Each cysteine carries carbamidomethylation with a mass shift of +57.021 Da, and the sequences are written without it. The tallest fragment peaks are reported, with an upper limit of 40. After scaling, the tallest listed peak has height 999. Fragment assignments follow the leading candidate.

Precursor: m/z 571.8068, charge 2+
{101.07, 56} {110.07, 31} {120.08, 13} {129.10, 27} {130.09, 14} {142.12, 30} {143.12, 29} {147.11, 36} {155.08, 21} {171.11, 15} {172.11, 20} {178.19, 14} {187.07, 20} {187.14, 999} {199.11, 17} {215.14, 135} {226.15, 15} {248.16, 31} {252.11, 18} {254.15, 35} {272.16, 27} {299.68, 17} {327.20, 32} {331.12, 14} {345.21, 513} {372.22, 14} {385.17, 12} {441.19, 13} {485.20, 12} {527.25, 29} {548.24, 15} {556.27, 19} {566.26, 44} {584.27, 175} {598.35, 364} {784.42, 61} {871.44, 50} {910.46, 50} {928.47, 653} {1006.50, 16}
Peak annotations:
- y(1) +K, 147.11
- y(2) +T, 248.16
- y(3) +P, 345.21
- y(6) +PGV, 598.35
- y(6)²⁺, 299.68
- y(8) +GE, 784.42
- y(9) +S, 871.44
- y(10) +G, 928.47
- b(2) +TI, 215.14
- b(3) +G, 272.16
- y(1)-H2O, 129.10
- y(1)-NH3, 130.09
- y(3)-H2O, 327.20
- y(10)-H2O, 910.46
- b(3)-H2O, 254.15
- b(6)-H2O, 527.25
- a(2), 187.14
- int IG-CO, 143.12
- int PG, 155.08
- int IG, 171.11
- int GE, 187.07
- int PT, 199.11
- int GSGE, 331.12
Peptide matches:
1) TIGSGEPGVPTK (0.99)
Precursor error: +1.0 ppm
Residues the ladder does not order: T1-I2, G5-E6, P7-V9

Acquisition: Protease: trypsin. What were the spectra measured on? Orbitrap Fusion Lumos.